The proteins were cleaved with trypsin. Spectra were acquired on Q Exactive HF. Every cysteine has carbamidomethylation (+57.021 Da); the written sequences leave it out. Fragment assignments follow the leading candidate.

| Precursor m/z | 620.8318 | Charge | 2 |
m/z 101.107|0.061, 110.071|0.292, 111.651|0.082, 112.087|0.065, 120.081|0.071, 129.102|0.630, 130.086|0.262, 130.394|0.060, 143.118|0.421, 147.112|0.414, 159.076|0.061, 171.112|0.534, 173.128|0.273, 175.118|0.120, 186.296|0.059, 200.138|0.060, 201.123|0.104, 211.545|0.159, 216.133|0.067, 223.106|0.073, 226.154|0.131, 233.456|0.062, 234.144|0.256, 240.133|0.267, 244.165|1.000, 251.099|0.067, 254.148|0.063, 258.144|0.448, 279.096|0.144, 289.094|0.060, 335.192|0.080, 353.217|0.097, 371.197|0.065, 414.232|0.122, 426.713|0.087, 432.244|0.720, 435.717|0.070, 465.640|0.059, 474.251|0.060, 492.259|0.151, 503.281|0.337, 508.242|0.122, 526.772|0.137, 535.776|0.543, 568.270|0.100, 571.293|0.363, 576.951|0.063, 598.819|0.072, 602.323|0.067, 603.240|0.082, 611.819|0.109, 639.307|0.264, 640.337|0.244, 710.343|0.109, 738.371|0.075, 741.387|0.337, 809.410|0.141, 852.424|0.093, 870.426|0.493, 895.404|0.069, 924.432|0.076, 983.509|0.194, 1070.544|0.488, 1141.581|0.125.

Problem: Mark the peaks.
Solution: 432.244 y4+, 129.102 y1-H2O+, 535.776 y10++, 171.112 b2+, 870.426 y8+, 1070.544 y10+, 258.144 b3+, 143.118 a2+, 147.112 y1+, 571.293 y11++, 741.387 y7+, 503.281 y5+, 110.071 imm. H, 173.128 int SL-CO, 240.133 b3-H2O+, 130.086 y1-NH3+, 234.144 y2+, 640.337 y6+, 983.509 y9+, 492.259 y9++, 809.410 b8+, 526.772 y10-H2O++, 1141.581 y11+, 414.232 y4-H2O+, 611.819 prec-H2O++, 201.123 int SL, 353.217 b4-H2O+, 852.424 y8-H2O+, 426.713 y8-H2O++, 335.192 y3+, 738.371 b7+, 435.717 y8++, 216.133 y2-H2O+, 371.197 y7++, 159.076 int AS, 101.107 imm. K

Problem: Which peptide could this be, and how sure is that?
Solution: VASLETHAPTSK
Reliability: high
Other possibilities: none

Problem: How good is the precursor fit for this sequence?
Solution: Compared with the calculated m/z (620.8302), the error amounts to +2.5 ppm.

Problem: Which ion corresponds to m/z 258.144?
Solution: Ion b3+ is the peak at m/z 258.144: the first 3 residues (VAS), charge 1+.

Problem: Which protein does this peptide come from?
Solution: Cytochrome b-c1 complex subunit 2, mitochondrial-like (LOC116297235, A0A6P8I9F6, Actinia tenebrosa), residues 63 to 74 (other genes whose proteins hold it: 1).

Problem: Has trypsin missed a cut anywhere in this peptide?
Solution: There are none.